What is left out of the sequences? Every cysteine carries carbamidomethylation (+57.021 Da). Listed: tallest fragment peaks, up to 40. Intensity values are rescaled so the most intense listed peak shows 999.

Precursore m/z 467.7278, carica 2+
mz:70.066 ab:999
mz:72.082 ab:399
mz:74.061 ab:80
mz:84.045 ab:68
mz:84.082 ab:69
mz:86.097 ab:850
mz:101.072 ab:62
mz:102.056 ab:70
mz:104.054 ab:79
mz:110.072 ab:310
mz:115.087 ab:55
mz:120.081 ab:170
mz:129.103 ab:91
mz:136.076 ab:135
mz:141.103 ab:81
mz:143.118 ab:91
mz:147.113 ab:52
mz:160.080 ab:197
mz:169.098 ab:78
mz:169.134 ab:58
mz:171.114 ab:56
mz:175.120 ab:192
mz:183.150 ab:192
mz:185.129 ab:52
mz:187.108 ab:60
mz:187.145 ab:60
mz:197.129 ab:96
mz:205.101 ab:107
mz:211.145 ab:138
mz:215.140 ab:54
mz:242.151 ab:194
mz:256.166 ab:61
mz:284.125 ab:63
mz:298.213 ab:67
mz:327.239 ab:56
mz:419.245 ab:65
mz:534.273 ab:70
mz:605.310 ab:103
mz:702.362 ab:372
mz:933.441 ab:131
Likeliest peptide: MTPADLMR
Confidence in the match: 99%
Modifications: none; Calculated monoisotopic mass: 933.4412 Da; Explained intensity: 51%; Cleavages seen: 5 of 7; Protein match: NAD-specific glutamate dehydrogenase (gdhB2, A0ABY3Z564); Protein positions: 1124-1131; Organism: Streptomyces rimosus; Order not fixed by the main ion series: M1-T2, L6-M7
Peak labels:
70.07: imm. P
86.10: imm. L/I
702.36: y6
175.12: y1
205.10: a2
605.31: y5
141.10: internal-PA-CO
74.06: imm. T
104.05: imm. M
169.10: internal-PA
534.27: y4
419.25: y3
284.13: internal-PAD

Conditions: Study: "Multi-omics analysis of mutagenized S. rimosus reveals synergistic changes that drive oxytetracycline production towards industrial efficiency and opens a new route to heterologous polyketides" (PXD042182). Sample: Streptomyces rimosus subsp. rimosus. The sample: material: cells. For digestion, trypsin was used. Instrument of acquisition: Q Exactive HF. Fragments with a clear isotope pattern were recalculated as singly charged ions.